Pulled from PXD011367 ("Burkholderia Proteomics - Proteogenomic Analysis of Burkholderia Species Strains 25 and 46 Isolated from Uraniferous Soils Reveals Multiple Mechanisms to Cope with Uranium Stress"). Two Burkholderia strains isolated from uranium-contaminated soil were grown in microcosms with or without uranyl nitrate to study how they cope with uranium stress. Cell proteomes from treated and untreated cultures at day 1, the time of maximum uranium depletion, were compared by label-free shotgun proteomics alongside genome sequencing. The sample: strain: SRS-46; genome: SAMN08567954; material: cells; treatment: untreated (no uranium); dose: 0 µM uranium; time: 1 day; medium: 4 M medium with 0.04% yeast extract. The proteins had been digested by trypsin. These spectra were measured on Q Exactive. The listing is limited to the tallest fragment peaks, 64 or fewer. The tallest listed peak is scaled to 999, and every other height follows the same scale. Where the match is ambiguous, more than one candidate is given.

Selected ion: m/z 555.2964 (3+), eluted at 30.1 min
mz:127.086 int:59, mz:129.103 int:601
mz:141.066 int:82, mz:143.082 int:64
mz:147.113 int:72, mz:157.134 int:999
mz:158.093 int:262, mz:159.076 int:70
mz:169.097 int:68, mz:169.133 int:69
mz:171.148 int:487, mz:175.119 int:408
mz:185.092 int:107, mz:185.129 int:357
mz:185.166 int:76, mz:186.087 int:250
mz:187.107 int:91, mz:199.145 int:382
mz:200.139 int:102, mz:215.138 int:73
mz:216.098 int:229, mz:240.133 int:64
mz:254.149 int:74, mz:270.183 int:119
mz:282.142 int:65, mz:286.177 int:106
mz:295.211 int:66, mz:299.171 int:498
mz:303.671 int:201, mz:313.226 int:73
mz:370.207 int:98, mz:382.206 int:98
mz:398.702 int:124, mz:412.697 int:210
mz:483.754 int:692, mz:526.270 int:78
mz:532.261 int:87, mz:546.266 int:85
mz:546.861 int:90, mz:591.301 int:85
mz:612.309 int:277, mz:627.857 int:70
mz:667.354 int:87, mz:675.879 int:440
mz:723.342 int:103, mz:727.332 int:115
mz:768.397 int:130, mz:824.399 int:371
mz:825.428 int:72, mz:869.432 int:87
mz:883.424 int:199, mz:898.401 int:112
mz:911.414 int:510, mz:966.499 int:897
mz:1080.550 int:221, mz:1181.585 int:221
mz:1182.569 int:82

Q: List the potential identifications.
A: ALNAITNPTTNSYKR
P(correct): 99%

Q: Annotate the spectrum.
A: y_1+ 175.119, y_5+ 667.354, y_6+ 768.397, y_7+ 869.432, y_8+ 966.499, y_8++ 483.754, y_9+ 1080.550, y_10+ 1181.585, y_10++ 591.301, b_2+ 185.129, b_3+ 299.171, b_4+ 370.207, y_1-NH3+ 158.093, y_9-NH3++ 532.261, b_3-NH3+ 282.142, a_2+ 157.134, internal-NA 186.087, internal-IT 215.138, internal-TN 216.098, internal-AIT 286.177

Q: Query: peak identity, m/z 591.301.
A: What appears at m/z 591.301 is y_10++, namely the last 10 residues (TNPTTNSYKR), charge 2+.

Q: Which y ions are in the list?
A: y1, y5, y6, y7, y8, y9 and y10.